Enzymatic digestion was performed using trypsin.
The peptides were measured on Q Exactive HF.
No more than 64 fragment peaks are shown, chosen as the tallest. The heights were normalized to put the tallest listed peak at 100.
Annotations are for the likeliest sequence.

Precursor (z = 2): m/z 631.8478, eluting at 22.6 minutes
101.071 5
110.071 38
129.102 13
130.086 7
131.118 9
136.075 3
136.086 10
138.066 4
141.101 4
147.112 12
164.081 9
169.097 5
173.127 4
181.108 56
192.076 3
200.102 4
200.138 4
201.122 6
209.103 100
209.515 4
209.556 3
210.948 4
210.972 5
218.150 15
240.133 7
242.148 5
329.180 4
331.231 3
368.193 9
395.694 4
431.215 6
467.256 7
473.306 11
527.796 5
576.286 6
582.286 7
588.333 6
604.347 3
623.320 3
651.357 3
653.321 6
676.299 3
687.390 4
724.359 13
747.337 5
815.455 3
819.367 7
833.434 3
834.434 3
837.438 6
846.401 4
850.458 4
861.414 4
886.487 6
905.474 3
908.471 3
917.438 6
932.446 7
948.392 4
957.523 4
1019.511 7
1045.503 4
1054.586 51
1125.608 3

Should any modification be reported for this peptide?
No, there is none to report.

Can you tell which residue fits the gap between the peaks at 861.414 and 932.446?
Gap 71.032: alanine (A), residue mass 71.037.

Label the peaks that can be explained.
m/z 147.112: y1 +K
m/z 218.150: y2 +A
m/z 331.231: y3 +L
m/z 473.306: y5 +AA
m/z 588.333: y6 +D
m/z 687.390: y7 +V
m/z 815.455: y8 +Q
m/z 886.487: y9 +A
m/z 957.523: y10 +A
m/z 1054.586: y11 +P
m/z 527.796: y11++
m/z 1125.608: y12 +A
m/z 209.103: b2 +HA
m/z 576.286: b6
m/z 395.694: b8++ +VD
m/z 861.414: b9 +A
m/z 431.215: b9++
m/z 932.446: b10 +A
m/z 129.102: y1-H2O
m/z 130.086: y1-NH3
m/z 200.138: y2-H2O
m/z 201.122: y2-NH3
m/z 329.180: b7-H2O++
m/z 181.108: a2
m/z 623.320: prec-NH3++
m/z 141.101: internal AP-CO
m/z 169.097: internal AP
m/z 200.102: internal AQ
m/z 240.133: internal APA
m/z 368.193: internal PAAQ
m/z 467.256: internal PAAQV
m/z 582.286: internal PAAQVD
m/z 101.071: Q immonium
m/z 110.071: H immonium

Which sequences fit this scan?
{"HAPAAQVDAALAK": 0.99}

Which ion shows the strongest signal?
That peak, m/z 209.103, is b2: the first 2 residues (HA), charge 1+.